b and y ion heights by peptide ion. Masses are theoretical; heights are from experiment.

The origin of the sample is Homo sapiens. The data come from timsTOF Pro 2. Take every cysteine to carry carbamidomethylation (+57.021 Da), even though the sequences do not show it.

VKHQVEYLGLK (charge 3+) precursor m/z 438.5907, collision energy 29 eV
317.218 443 y3+
430.302 587 y4+
442.735 481 b7++
493.288 899 b4+
543.801 999 y9++
592.357 362 b5+
593.366 450 y5+
721.399 337 b6+
722.408 674 y6+
821.477 450 y7+
884.462 381 b7+

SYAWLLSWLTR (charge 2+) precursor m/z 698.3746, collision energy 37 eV
251.103 732 b2+
276.167 256 y2+
322.140 143 b3+
389.251 55 y3+
508.219 185 b4+
575.330 550 y4+
621.303 288 b5+
662.362 999 y5+
734.387 164 b6+
775.446 619 y6+
821.419 148 b7+
888.530 708 y7+
1074.609 394 y8+
1120.583 108 b9+
1145.647 240 y9+

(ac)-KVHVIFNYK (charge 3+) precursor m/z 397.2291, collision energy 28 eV
171.113 20 b1+
310.176 250 y2+
424.219 999 y3+
460.753 268 y7++
571.287 992 y4+
684.372 640 y5+
783.440 208 y6+
880.504 157 b7+

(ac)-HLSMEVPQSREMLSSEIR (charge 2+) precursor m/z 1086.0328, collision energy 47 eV
591.310 434 y5+
640.276 695 b5+
704.394 695 y6+
836.397 65 b7+
964.456 999 b8+
964.477 854 y8+
1207.589 427 b10+
1207.610 275 y10+

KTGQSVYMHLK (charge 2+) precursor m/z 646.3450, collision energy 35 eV
260.197 699 y2+
397.256 583 y3+
415.230 592 b4+
528.296 513 y4+
601.330 495 b6+
691.360 530 y5+
764.394 433 b7+
790.428 521 y6+
877.460 796 y7+
895.434 999 b8+
1032.493 80 b9+
1145.577 97 b10+
1163.588 672 y10+

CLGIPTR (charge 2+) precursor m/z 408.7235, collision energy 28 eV
274.122 217 b2+
331.143 539 b3+
373.219 999 y3+
486.303 380 y4+
543.325 694 y5+
656.409 107 y6+

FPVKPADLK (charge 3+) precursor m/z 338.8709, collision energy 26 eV
260.197 270 y2+
272.160 537 y5++
434.269 570 y8++
446.261 354 y4+
543.314 999 y5+
671.409 524 y6+
770.477 316 y7+

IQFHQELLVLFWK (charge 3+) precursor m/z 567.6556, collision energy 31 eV
242.150 238 b2+
333.192 396 y2+
392.193 603 b6++
480.261 568 y3+
505.277 634 b8++
593.345 679 y4+
654.336 335 b5+
656.874 522 y10++
692.413 999 y5+
730.408 284 y11++
777.927 365 b12++
783.378 294 b6+
794.438 243 y12++
805.497 467 y6+
896.462 360 b7+
918.581 269 y7+
1009.547 330 b8+
1047.624 198 y8+
1108.615 198 b9+
1312.741 193 y10+

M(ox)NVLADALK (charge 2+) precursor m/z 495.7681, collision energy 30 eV
260.197 330 y2+
262.086 253 b2+
331.234 228 y3+
361.154 121 b3+
446.261 221 y4+
474.238 248 b4+
517.298 183 y5+
630.382 999 y6+
660.302 223 b6+
729.451 87 y7+
731.339 243 b7+
843.493 208 y8+

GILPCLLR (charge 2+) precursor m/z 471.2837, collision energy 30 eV
284.197 136 b3+
288.203 100 y2+
381.250 71 b4+
401.287 56 y3+
561.318 380 y4+
658.370 999 y5+
771.455 192 y6+

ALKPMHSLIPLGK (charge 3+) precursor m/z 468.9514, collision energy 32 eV
147.113 39 y1+
317.218 368 y3+
339.691 999 b6++
383.207 110 b7++
410.276 517 b4+
414.271 705 y4+
432.769 587 y8++
439.749 390 b8++
496.292 219 b9++
498.289 307 y9++
527.355 350 y5+
541.317 337 b5+
640.439 381 y6+
667.405 39 y12++
678.376 223 b6+
727.471 482 y7+
765.408 442 b7+
864.530 193 y8+
878.492 175 b8+
995.571 408 y9+
1092.623 500 y10+

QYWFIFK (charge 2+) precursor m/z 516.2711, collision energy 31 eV
292.129 502 b2+
294.181 999 y2+
407.265 595 y3+
478.208 300 b3+
554.334 440 y4+
625.277 171 b4+
740.413 409 y5+
903.476 310 y6+